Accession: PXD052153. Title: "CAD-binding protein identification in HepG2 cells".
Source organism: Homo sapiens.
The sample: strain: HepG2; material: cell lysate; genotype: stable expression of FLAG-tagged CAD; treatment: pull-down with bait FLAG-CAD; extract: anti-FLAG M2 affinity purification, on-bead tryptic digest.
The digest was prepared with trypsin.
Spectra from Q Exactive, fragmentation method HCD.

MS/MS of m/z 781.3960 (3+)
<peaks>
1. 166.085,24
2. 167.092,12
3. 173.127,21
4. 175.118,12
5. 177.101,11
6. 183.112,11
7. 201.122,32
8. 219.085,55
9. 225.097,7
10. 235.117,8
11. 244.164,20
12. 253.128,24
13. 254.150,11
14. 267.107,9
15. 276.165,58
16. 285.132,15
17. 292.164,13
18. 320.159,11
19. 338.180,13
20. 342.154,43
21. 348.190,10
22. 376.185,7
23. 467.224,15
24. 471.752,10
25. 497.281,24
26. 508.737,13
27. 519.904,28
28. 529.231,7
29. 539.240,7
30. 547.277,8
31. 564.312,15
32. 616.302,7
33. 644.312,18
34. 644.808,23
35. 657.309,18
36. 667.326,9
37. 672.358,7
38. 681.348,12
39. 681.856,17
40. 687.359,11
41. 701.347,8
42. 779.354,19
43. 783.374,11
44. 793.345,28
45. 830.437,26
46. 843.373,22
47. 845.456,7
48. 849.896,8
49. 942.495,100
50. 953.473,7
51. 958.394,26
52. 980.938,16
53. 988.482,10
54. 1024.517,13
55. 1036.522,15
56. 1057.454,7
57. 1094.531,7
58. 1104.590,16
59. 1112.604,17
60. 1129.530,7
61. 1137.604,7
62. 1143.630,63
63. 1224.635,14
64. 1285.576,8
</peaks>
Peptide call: unassigned
Neutral mass: 2341.166 Da